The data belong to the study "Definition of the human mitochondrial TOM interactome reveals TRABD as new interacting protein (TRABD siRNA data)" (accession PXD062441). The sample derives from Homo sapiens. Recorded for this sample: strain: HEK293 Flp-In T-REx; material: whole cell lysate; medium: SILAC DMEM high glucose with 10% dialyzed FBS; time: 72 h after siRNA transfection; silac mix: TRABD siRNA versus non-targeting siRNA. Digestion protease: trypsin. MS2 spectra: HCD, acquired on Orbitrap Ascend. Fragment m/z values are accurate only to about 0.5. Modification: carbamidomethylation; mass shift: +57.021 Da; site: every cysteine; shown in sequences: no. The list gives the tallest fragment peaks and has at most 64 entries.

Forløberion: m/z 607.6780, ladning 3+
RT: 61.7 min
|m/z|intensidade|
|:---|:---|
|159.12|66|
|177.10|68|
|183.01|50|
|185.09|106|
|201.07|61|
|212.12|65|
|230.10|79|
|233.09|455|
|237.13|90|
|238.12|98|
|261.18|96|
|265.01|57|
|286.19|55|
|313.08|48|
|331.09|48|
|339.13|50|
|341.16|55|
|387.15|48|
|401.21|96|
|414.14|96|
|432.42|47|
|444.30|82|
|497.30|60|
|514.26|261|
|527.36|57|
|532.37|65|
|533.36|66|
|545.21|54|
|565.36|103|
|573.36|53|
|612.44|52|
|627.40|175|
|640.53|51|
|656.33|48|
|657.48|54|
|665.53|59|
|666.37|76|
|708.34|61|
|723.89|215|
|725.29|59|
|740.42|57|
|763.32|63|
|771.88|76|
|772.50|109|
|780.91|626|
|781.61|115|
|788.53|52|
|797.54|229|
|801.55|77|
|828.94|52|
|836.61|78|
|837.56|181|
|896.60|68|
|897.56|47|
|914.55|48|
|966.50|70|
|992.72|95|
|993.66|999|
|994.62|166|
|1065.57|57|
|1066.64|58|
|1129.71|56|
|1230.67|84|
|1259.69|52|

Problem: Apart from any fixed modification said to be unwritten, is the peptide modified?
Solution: The answer is yes: a heavy SILAC label on K7 and a heavy SILAC label on R16.

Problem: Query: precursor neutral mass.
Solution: Neutral mass: 1820.012 Da; formula: (m/z − 1.00728) × 3.

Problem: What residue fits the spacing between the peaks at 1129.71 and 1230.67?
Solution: Peak-to-peak difference 100.96; matches threonine (T), residue mass 101.05.

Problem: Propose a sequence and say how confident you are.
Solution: FLNDTTK(+8)PVGLLLSER(+10)
Confidence: firm, 99%

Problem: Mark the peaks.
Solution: y1 = 185.09 | y3++ = 201.07 | a2 = 233.09 | b2 = 261.18 | y3 = 401.21 | y4 = 514.26 | y10++ = 565.36 | b5-H2O = 573.36 | y5 = 627.40 | y12++ = 666.37 | y13++ = 723.89 | y6 = 740.42 | y14++ = 780.91 | y7 = 797.54 | y15++ = 837.56 | y8 = 896.60 | y8 M+1 = 897.56 | y9 = 993.66 | y9 M+1 = 994.62 | y10 = 1129.71 | y11 = 1230.67

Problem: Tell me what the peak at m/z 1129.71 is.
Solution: m/z 1129.71 represents y10, namely the last 10 residues (KPVGLLLSER), charge 1+.

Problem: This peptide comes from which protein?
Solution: BRCA2 and CDKN1A-interacting protein (BCCIP, Q9P287), residues 168 to 183.

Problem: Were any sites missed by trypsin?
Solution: Missed cleavages: none.